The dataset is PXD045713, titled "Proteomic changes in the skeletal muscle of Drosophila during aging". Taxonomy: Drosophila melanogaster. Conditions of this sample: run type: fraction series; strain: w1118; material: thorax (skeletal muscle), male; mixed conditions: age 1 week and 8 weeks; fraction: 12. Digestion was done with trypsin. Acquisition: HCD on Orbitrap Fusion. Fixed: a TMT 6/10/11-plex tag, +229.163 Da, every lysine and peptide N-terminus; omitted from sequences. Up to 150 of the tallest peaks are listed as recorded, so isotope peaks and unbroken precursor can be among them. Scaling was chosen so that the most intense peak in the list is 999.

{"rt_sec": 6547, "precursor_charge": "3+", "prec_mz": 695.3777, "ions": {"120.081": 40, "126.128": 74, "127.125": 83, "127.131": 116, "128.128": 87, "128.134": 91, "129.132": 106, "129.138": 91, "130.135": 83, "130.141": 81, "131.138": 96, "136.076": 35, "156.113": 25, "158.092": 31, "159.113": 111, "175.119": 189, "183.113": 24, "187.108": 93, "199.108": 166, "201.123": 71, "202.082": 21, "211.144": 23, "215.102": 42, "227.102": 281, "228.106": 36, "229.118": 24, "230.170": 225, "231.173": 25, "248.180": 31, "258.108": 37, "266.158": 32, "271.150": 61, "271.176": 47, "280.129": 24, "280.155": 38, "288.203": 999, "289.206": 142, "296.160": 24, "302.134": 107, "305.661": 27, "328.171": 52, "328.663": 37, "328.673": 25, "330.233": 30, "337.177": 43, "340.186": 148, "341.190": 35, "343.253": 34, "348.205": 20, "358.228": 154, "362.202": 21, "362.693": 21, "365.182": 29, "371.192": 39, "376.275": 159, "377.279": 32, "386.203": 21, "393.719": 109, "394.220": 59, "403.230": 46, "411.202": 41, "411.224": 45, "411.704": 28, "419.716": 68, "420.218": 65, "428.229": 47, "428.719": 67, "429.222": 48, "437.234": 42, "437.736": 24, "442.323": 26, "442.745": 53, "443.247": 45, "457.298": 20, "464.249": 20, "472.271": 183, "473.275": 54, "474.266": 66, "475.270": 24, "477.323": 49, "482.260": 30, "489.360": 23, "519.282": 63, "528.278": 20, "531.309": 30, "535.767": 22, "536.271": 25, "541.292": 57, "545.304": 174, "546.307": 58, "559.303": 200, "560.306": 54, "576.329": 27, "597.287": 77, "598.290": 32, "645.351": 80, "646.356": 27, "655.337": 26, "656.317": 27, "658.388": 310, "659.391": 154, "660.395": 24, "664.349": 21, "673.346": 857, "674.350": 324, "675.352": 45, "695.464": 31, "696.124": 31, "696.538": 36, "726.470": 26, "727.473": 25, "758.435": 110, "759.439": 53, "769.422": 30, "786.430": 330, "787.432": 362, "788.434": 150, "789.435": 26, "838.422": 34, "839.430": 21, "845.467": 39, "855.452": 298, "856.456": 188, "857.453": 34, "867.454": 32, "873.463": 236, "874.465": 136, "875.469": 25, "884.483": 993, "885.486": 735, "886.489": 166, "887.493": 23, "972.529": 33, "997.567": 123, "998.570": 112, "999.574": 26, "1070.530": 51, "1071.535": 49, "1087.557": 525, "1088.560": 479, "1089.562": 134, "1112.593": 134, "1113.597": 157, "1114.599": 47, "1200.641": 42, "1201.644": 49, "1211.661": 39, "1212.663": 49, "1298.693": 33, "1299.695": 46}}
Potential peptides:
1. QNSNLSVDLPELAADLR (secure, 99%)
Theoretical neutral mass: 2083.1112 Da
Explained intensity: 87%
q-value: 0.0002
Protein match: Bifunctional peptidase and (3S)-lysyl hydroxylase JMJD7 (JMJD7, Q9VU77)
Observed mass: 2083.111 Da
Order taken from the database: none
Annotated peaks: y1 175.119; y2 288.203; y3 403.230; y4 474.266; y5 545.304; y6 658.388; y7 787.432; y8 884.483; y8^2 442.745; y9 997.567; y10 1112.593; y11 1211.661; y12 1298.693; b1 358.228; b2 472.271; b3 559.303; b4 673.346; b5 786.430; b6 873.463; b7 972.529; b8 1087.557; b9 1200.641; y1-17 158.092; y2-17 271.176; y3-17 386.203; y5-17 528.278; y7-18 769.422; y8-17 867.454; b3-18 541.292; b4-18 655.337; b4-17 656.317; b6-18 855.452; b8-17 1070.530; a1 330.233; a3 531.309; a4 645.351; a5 758.435; a6 845.467; internal-SV-28 159.113; internal-LS-18 183.113; internal-SV 187.108; internal-PE-28 199.108; internal-LS 201.123; internal-NS 202.082; internal-LP 211.144; internal-VD 215.102; internal-PE 227.102; internal-DL 229.118; internal-AAD 258.108; internal-SVD 302.134; internal-LPE 340.186; internal-LAAD 371.192; internal-PELA 411.224; internal-PELAA 482.260; internal-PELAAD 597.287; intact tag 230.170; reporter 126.128; reporter 127.125; reporter 127.131; reporter 128.128; reporter 128.134; reporter 129.132; reporter 129.138; reporter 130.135; reporter 130.141; reporter 131.138; internal-PE 13C 228.106; intact tag 13C 231.173; y2 13C 289.206; internal-LPE 13C 341.190; y8^2 13C 443.247; b2 13C 473.275; y4 13C 475.270; y5 13C 546.307; b3 13C 560.306; internal-PELAAD 13C 598.290; a4 13C 646.356; y6 13C 659.391; y6 13C2 660.395; b4 13C 674.350; b4 13C2 675.352; a5 13C 759.439; y7 13C 788.434; y7 13C2 789.435; b6-18 13C 856.456; b6-18 13C2 857.453; b6 13C 874.465; b6 13C2 875.469; y8 13C 885.486; y8 13C2 886.489; y8 13C3 887.493; y9 13C 998.570; y9 13C2 999.574; b8-17 13C 1071.535; b8 13C 1088.560; b8 13C2 1089.562; y10 13C 1113.597; y10 13C2 1114.599; b9 13C 1201.644; y11 13C 1212.663; y12 13C 1299.695